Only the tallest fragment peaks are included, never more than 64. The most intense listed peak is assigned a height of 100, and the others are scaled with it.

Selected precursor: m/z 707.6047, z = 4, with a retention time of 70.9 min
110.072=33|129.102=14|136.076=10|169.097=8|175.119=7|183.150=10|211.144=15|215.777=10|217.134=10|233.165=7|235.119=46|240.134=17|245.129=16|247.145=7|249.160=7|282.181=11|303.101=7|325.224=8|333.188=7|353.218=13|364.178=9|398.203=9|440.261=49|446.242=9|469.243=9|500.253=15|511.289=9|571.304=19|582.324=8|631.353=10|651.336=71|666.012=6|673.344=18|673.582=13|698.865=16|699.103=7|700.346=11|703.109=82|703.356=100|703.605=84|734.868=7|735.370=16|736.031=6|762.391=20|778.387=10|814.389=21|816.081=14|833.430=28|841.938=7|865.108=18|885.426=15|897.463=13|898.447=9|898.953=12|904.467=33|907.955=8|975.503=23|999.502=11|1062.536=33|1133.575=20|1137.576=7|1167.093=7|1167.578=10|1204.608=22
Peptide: HPFIEWARPPQPSGVDKANEMPAPR, 0.90
Modified residues: none
Calculated mass: 2826.4024 Da
Precursor error: -4.5 ppm
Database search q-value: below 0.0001
Species: Mus musculus
Order taken from the database: A7-Q11, P12-D16, P22-P24
Matched peaks: 175.119 = y1 | 440.261 = y4 | 571.304 = y5 | 700.346 = y6 | 814.389 = y7 | 885.426 = y8 | 734.868 = y14²⁺ | 673.344 = y19³⁺ | 735.370 = y20³⁺ | 778.387 = y21³⁺ | 816.081 = y22³⁺ | 865.108 = y23³⁺ | 897.463 = y24³⁺ | 235.119 = b2 | 907.955 = b16²⁺ | 364.178 = b3-H2O | 898.953 = b16-H2O²⁺ | 703.109 = precursor-H2O⁴⁺ | 703.356 = precursor-NH3⁴⁺ | 169.097 = internal PA | 217.134 = internal PF-CO | 245.129 = internal PF | 500.253 = internal IEWA | 110.072 = imm(H) | 703.605 = precursor-NH3⁴⁺+i
Further peaks fit a co-eluting peptide: IPAASAAAMNLASAR [z=2] - 211.144 = b2 | 282.181 = b3 | 333.188 = y3 | 353.218 = b4 | 511.289 = b6 | 582.324 = b7 | 631.353 = y6 | 762.391 = y7 | 833.430 = y8 | 898.447 = b10 | 904.467 = y9 | 975.503 = y10 | 1062.536 = y11 | 1133.575 = y12 | 1204.608 = y13

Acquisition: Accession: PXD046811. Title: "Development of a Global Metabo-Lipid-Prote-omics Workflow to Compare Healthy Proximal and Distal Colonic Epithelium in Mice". Organism(s): Mus musculus. Recorded for this sample: genotype: wild type; health: healthy. Cleavage enzyme: trypsin. Fragmentation by HCD; spectra measured on Q Exactive HF-X.